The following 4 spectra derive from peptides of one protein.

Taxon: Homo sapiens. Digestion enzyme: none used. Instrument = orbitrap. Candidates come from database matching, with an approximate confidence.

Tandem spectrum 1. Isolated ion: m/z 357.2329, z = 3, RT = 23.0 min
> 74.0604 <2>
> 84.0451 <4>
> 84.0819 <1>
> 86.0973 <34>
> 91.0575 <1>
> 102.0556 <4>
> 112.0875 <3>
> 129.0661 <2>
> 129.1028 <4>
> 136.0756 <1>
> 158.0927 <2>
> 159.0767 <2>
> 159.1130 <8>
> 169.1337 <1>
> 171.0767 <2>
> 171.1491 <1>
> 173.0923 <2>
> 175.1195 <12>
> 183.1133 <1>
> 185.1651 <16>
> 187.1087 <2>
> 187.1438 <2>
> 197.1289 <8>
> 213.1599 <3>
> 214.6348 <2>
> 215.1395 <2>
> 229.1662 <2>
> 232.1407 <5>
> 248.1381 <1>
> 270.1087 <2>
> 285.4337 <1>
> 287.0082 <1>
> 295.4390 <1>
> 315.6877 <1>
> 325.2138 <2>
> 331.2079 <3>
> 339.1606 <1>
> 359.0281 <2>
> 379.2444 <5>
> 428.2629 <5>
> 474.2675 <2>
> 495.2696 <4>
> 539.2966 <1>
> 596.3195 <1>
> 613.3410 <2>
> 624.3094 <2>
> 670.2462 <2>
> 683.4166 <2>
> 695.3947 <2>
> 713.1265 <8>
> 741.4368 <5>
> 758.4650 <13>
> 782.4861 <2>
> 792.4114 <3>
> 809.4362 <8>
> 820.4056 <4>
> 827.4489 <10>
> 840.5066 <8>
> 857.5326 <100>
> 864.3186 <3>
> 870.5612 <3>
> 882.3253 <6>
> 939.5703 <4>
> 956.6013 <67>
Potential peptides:
#1 LVVKRAVER [99%]
Marked peaks: 84.0451 is immonium E-H2O | 84.0819 is immonium K-NH3 | 86.0973 is immonium L/I | 102.0556 is immonium E | 112.0875 is immonium R-NH3 | 158.0927 is y(1)-NH3 | 175.1195 is y(1) | 185.1651 is a(2) | 213.1599 is b(2) | 315.6877 is y(5)++ | 474.2675 is y(4) | 613.3410 is y(5)-NH3 | 741.4368 is y(6)-NH3 | 758.4650 is y(6) | 840.5066 is y(7)-NH3 | 857.5326 is y(7) | 939.5703 is y(8)-NH3 | 956.6013 is y(8)

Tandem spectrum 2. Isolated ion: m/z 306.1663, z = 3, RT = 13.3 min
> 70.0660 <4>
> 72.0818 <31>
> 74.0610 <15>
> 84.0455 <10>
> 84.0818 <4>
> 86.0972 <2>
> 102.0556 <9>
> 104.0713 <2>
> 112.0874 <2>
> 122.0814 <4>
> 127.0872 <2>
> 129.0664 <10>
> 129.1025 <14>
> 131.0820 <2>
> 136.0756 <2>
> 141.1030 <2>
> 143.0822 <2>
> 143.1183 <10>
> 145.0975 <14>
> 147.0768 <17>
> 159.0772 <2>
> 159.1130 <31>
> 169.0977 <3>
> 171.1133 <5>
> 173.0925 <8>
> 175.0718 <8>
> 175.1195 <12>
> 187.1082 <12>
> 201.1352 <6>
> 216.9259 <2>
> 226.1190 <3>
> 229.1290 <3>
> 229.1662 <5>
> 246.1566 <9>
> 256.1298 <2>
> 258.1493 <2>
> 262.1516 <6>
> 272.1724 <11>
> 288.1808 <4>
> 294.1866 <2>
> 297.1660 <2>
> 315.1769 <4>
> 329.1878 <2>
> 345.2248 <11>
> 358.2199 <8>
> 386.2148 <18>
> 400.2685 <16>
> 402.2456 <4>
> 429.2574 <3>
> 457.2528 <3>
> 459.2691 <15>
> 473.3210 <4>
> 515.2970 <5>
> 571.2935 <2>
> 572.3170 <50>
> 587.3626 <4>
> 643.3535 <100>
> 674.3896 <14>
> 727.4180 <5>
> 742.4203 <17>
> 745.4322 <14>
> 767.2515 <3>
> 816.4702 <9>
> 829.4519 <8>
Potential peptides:
#1 SSVAGDKPR [99%]
Marked peaks: 70.0660 is immonium P | 72.0818 is immonium V | 84.0818 is immonium K-NH3 | 112.0874 is immonium R-NH3 | 129.0664 is int AG | 143.1183 is int VA-CO | 147.0768 is a(2) | 159.1130 is int SV-CO | 169.0977 is int SV-H2O | 171.1133 is int VA | 175.0718 is b(2) | 175.1195 is y(1) | 187.1082 is int SV | 256.1298 is b(3)-H2O | 258.1493 is y(4)++ | 272.1724 is y(2) | 400.2685 is y(3) | 515.2970 is y(4) | 572.3170 is y(5) | 643.3535 is y(6) | 742.4203 is y(7) | 829.4519 is y(8)

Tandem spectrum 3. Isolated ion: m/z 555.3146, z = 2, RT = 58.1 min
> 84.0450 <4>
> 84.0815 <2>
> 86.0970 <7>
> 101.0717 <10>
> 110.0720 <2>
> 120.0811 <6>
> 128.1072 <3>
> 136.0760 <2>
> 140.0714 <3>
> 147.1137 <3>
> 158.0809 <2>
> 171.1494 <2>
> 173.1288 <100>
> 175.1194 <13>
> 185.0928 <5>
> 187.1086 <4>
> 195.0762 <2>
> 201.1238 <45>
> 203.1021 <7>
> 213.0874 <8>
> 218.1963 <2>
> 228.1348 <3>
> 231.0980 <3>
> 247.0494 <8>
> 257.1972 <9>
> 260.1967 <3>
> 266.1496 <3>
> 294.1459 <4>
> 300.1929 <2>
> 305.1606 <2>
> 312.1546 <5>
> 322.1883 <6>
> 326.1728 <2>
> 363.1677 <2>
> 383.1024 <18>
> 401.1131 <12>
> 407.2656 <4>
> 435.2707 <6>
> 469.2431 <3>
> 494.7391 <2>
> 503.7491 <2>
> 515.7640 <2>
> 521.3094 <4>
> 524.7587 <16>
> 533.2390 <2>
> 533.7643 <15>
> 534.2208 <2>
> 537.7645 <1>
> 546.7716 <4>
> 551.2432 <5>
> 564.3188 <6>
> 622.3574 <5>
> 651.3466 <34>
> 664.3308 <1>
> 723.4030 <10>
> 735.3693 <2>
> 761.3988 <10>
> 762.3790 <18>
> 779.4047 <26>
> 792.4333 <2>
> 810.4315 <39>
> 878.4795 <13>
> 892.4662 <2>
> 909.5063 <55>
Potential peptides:
#1 TVVSTTNFIK [99%]
Marked peaks: 84.0815 is immonium K-NH3 | 86.0970 is immonium L/I | 120.0811 is immonium F | 147.1137 is y(1) | 173.1288 is a(2) | 185.0928 is int TT-H2O | 187.1086 is int VS | 201.1238 is b(2) | 203.1021 is int TT | 260.1967 is y(2) | 300.1929 is b(3) | 363.1677 is int TNF | 407.2656 is y(3) | 521.3094 is y(4) | 622.3574 is y(5) | 723.4030 is y(6) | 792.4333 is y(7)-H2O | 810.4315 is y(7) | 909.5063 is y(8)

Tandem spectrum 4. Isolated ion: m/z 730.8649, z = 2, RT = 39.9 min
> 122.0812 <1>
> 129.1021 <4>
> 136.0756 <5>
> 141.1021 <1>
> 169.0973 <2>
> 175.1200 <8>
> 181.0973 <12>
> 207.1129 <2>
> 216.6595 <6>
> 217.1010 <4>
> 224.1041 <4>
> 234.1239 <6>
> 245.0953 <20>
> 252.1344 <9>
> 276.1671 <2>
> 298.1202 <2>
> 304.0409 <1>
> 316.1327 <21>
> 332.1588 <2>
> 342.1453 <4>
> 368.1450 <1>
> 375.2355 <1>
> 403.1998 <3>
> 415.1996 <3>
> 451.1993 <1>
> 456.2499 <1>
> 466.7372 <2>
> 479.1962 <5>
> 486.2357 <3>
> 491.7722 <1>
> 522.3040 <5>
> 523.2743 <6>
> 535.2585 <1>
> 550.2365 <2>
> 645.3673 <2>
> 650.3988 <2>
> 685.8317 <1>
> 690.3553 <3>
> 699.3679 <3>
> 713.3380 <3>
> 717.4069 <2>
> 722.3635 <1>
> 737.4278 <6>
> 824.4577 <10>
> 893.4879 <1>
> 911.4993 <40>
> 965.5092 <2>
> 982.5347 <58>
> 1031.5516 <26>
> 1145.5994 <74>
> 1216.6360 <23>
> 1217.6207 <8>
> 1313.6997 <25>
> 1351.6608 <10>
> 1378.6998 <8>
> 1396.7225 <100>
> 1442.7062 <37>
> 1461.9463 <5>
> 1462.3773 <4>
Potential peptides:
#1 M[+15.9949]PAYASSSKFVTR [99%]
Marked peaks: 136.0756 is immonium Y | 141.1021 is int PA-CO | 169.0973 is int PA | 175.1200 is y(1) | 181.0973 is b(2)-CH4SO | 217.1010 is a(2) | 245.0953 is b(2) | 252.1344 is b(3)-CH4SO | 276.1671 is y(2) | 298.1202 is b(3)-H2O | 316.1327 is b(3) | 332.1588 is int PAY | 375.2355 is y(3) | 403.1998 is int PAYA | 415.1996 is b(4)-CH4SO | 451.1993 is a(4) | 456.2499 is y(8)++ | 479.1962 is b(4) | 486.2357 is b(5)-CH4SO | 491.7722 is y(9)++ | 522.3040 is y(4) | 550.2365 is b(5) | 650.3988 is y(5) | 737.4278 is y(6) | 824.4577 is y(7) | 893.4879 is y(8)-H2O | 911.4993 is y(8) | 965.5092 is y(9)-NH3 | 982.5347 is y(9) | 1145.5994 is y(10) | 1216.6360 is y(11) | 1313.6997 is y(12)

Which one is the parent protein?
Immunoglobulin mu Fc receptor (FCMR, O60667).

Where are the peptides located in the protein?
TVVSTTNFIK (60-69), MPAYASSSKFVTR (150-162), SSVAGDKPR (194-202), LVVKRAVER (270-278).

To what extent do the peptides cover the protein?
41 of 390 amino acid residues (11%).